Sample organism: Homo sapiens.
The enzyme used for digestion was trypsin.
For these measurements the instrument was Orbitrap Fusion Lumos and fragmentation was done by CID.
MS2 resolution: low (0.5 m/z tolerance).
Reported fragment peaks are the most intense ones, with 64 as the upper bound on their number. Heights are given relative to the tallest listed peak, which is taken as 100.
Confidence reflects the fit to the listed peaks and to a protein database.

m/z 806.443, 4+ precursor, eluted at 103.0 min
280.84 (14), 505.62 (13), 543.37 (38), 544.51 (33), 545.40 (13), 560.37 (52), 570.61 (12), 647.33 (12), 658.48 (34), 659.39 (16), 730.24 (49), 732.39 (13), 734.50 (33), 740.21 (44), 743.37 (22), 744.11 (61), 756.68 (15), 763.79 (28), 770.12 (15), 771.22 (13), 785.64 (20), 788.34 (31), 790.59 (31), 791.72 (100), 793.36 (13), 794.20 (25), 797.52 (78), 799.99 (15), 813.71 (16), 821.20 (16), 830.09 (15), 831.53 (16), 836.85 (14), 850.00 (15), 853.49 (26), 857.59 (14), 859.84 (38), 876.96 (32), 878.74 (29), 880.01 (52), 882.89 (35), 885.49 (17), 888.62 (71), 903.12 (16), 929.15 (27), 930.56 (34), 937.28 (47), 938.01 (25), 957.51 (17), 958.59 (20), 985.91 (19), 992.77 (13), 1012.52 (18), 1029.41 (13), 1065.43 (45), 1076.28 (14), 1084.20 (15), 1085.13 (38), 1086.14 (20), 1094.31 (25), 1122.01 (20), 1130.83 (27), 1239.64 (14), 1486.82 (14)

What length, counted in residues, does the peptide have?
Peptide length = 23 residues.

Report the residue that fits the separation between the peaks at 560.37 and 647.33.
The spacing of 86.96 matches serine (S), whose residue mass is 87.03.

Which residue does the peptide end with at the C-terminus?
K (lysine).

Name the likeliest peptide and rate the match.
(tmt)-RPEPSTLENITDDK(tmt)YATVSSPSK(tmt)
Confidence: 95%

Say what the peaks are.
| m/z | ion |
|---|---|
| 280.84 | y3 2+ |
| 560.37 | y3 |
| 570.61 | b8 2+ |
| 647.33 | y4 |
| 734.50 | y5 or b11 2+ |
| 740.21 | b15 3+ |
| 763.79 | y10 2+ or b16 3+ |
| 797.52 | b17 3+ |
| 821.20 | y11 2+ |
| 859.84 | b19 3+ |
| 878.74 | y12 2+ |
| 888.62 | b20 3+ |
| 929.15 | y13 2+ |
| 985.91 | y14 2+ |

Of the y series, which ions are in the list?
y3, y4, y11, y12, y13 and y14.

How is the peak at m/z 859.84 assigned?
At m/z 859.84 the ion is b19 3+, which denotes the first 19 residues (RPEPSTLENITDDKYATVS), charge 3+.

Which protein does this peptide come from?
OTU domain-containing protein 4 (OTUD4, Q01804), residues 527 to 549.

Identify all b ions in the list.
b8, b15, b17, b19 and b20.